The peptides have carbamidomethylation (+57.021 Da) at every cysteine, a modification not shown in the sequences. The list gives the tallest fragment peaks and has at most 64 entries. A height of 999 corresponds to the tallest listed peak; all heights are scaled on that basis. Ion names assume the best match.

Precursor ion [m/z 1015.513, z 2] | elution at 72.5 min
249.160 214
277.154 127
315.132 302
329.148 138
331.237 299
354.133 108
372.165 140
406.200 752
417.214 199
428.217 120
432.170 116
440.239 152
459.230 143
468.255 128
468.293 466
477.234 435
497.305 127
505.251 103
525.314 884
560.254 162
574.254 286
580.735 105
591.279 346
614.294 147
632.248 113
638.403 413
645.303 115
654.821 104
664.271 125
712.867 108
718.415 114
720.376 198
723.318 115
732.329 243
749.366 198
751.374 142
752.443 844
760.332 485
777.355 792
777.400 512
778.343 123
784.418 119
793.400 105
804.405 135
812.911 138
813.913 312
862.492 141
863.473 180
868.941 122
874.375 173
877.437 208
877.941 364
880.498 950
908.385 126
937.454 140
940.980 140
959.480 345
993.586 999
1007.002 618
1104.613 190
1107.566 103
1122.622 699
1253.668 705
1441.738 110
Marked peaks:
* 249.160 = a2
* 277.154 = b2
* 315.132 = EAN internal
* 331.237 = y3
* 372.165 = ANW internal
* 406.200 = b3
* 432.170 = NWM internal
* 459.230 = b4-H2O
* 468.293 = y4
* 477.234 = b4
* 497.305 = y9 2+
* 525.314 = y5
* 560.254 = WMEL internal
* 574.254 = b5-NH3
* 591.279 = b5
* 638.403 = y6
* 720.376 = y12 2+
* 749.366 = a6
* 752.443 = y7
* 760.332 = b6-NH3
* 777.355 = b6
* 777.400 = y13 2+
* 804.405 = y14-NH3 2+
* 812.911 = y14 2+
* 863.473 = y8-NH3
* 877.437 = y15 2+
* 877.941 = y15 2+ isotope
* 880.498 = y8
* 908.385 = b7
* 993.586 = y9
* 1007.002 = precursor-NH3 2+
* 1104.613 = y10-H2O
* 1122.622 = y10
* 1253.668 = y11
Best match: LYEANWMELQNLGHIAK
Estimated probability: 99%
Other possibilities: none close
Modified residues: none
Molecular formula: C92H140N24O26S
Explained intensity: 76%
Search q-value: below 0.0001
Order taken from the database: L1-Y2, I15-K17

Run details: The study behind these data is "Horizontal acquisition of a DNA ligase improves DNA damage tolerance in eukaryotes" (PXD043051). Source species: Adineta vaga. Sample conditions: material: whole animal soluble protein extract. Cleavage enzyme: trypsin. Run on timsTOF Pro.